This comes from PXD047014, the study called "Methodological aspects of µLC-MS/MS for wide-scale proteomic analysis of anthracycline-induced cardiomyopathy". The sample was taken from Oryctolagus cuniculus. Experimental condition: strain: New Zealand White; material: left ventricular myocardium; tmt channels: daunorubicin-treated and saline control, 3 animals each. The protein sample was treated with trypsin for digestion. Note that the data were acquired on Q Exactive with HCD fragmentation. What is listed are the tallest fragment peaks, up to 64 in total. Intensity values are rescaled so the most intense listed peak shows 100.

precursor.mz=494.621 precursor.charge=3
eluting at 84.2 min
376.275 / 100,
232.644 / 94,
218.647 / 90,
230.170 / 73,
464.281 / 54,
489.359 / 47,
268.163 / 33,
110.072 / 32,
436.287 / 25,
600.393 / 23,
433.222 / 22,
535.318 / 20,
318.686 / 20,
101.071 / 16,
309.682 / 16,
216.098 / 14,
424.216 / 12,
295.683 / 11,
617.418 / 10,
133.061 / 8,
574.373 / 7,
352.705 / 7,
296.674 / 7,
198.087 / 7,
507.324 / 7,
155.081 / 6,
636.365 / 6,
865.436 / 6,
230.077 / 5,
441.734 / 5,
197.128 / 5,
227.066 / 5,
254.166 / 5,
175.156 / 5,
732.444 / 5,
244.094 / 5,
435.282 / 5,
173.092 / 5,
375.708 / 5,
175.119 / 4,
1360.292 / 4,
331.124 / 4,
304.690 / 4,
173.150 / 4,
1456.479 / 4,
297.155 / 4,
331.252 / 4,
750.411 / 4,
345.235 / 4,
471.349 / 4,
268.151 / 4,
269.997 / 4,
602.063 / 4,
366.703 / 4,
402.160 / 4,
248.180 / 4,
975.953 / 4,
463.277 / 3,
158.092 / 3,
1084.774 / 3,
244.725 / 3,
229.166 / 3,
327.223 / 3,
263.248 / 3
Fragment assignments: {"376.275": "y1", "489.359": "y2", "617.418": "y3", "732.444": "y4", "327.223": "b1", "464.281": "b2", "232.644": "b2++", "535.318": "b3", "268.163": "b3++", "636.365": "b4", "318.686": "b4++", "750.411": "b5", "375.708": "b5++", "865.436": "b6", "433.222": "b6++", "471.349": "y2-H2O", "600.393": "y3-NH3", "309.682": "b4-H2O++", "366.703": "b5-H2O++", "424.216": "b6-H2O++", "436.287": "a2", "507.324": "a3", "155.081": "int. AT-H2O", "173.092": "int. AT", "198.087": "int. TN-H2O", "216.098": "int. TN", "230.077": "int. ND", "244.094": "int. DQ", "331.124": "int. TND", "402.160": "int. ATND", "101.071": "immonium Q", "110.072": "immonium H", "230.170": "whole tag"}
Suggested sequence: [TMT6plex]-PHATNDQLK[TMT6plex] (prob. 99%)
Calculated mass: 1480.8404 Da
Explained intensity: 75%
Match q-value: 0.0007
From protein: Albumin (ALB, P49065)
Species: Oryctolagus cuniculus
Neutral mass: 1480.841 Da